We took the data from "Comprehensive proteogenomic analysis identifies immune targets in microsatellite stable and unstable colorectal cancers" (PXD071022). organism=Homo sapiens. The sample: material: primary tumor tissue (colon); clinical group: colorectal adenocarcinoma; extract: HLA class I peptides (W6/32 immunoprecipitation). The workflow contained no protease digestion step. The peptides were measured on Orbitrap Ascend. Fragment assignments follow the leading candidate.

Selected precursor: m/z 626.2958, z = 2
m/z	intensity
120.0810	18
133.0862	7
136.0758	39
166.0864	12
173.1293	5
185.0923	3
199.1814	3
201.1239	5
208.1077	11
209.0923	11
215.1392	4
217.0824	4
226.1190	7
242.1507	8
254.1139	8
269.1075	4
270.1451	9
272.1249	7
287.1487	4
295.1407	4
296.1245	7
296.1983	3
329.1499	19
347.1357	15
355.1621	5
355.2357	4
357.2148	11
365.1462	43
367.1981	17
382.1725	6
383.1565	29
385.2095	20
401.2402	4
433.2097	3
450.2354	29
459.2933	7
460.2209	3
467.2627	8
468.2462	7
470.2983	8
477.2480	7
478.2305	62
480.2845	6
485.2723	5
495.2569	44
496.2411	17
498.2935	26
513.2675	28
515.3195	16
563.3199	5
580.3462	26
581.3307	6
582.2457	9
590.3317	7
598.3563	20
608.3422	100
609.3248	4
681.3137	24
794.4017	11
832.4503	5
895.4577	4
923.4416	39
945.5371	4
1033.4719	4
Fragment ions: 166.0864 [y1], 329.1499 [y2], 269.1075 [b2], 582.2457 [b5], 681.3137 [b6], 794.4017 [b7], 923.4416 [b8], 120.0810 [immonium F], 136.0758 [immonium Y]
Matches:
- MHNAQVLEYF, probability 0.99
Calculated monoisotopic mass: 1250.5754 Da
Intensity explained: 19%
Backbone bonds with an ion: 6 of 9
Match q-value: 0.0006
Source protein: Flavin-containing monooxygenase 5 (FMO5, P49326)
Position in protein: 83-92
Taxon: Homo sapiens
Neutral mass: 1250.577 Da
Order not shown by the fragments: M1-H2, N3-Q5